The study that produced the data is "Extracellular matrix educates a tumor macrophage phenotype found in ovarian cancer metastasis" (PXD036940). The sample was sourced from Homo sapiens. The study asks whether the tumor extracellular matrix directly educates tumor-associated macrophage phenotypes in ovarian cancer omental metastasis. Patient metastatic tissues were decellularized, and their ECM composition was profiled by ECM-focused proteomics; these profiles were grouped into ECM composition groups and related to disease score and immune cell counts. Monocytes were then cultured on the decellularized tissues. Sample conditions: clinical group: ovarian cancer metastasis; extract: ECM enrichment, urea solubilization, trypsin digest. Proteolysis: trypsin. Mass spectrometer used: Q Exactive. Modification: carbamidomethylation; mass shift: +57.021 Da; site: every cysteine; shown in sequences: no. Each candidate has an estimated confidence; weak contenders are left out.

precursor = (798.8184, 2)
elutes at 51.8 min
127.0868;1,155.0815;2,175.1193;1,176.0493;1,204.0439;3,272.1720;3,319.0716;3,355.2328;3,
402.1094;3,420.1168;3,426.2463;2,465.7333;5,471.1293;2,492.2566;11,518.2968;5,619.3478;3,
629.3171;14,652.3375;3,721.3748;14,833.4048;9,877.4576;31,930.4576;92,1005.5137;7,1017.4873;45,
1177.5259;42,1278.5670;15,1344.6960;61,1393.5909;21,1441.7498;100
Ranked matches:
#1 [Carbamyl]-CDTCSPGFHGYPR (fairly confident)
PTMs: carbamylation on the N-terminus | Formula: C66H93N21O22S2 | Theoretical neutral mass: 1595.6245 Da | Backbone bonds with an ion: 10 of 12 | Protein's organism: Homo sapiens | Precursor neutral mass: 1595.622 Da | Residues the ladder does not order: G7-F8, G10-Y11
Annotation: int PG-CO 127.0868, int PG 155.0815, y1 175.1193, a1 176.0493, b1 204.0439, y2 272.1720, b2 319.0716, b3-H2O 402.1094, b3 420.1168, y8++ 465.7333, y4 492.2566, y5 629.3171, y7 833.4048, y8 930.4576, y9 1017.4873, y10 1177.5259, y11 1278.5670, y12 1393.5909